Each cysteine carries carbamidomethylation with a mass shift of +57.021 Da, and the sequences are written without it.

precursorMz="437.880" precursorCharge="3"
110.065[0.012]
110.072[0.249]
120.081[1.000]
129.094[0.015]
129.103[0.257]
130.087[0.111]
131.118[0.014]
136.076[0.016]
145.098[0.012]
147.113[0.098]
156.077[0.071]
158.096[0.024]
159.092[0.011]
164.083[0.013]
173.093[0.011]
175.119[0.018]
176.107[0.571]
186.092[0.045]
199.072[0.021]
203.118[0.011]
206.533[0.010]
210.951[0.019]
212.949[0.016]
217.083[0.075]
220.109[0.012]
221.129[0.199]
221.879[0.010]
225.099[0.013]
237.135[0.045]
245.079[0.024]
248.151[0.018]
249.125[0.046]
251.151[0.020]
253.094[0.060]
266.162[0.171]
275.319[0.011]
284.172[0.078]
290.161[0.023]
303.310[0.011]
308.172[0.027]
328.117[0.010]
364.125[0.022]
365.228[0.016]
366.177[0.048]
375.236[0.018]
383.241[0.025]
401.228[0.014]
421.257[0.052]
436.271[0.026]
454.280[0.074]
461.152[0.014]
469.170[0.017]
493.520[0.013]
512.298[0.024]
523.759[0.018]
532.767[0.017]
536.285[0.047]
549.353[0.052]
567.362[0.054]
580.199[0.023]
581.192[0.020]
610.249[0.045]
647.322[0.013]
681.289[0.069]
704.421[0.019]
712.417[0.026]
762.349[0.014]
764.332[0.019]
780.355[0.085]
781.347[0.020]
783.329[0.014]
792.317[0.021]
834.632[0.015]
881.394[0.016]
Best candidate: FTN(+0.98)EDHLAVHK - high
Bonds covered: 7 of 10
Residues the ladder does not order: F1-T2, N3-D5
Peak identities:
ion	m/z
y1	147.113
y2	284.172
y3	383.241
y4	454.280
y5	567.362
y6	704.421
b2	249.125
y1-H2O	129.103
y1-NH3	130.087
y2-H2O	266.162
y3-H2O	365.228
y4-H2O	436.271
y7-H2O(2+)	401.228
a2	221.129
TN(+0.98)-H2O internal	199.072
TN(+0.98) internal	217.083
DH-CO internal	225.099
VH internal	237.135
N(+0.98)E internal	245.079
HL internal	251.151
DH internal	253.094
AVH internal	308.172
DHL internal	366.177
HLAV internal	421.257
TN(+0.98)ED internal	461.152
Imm-H	110.072
Imm-F	120.081

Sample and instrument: Sample from Homo sapiens. Digestion was done with trypsin. Ions fragmented via HCD.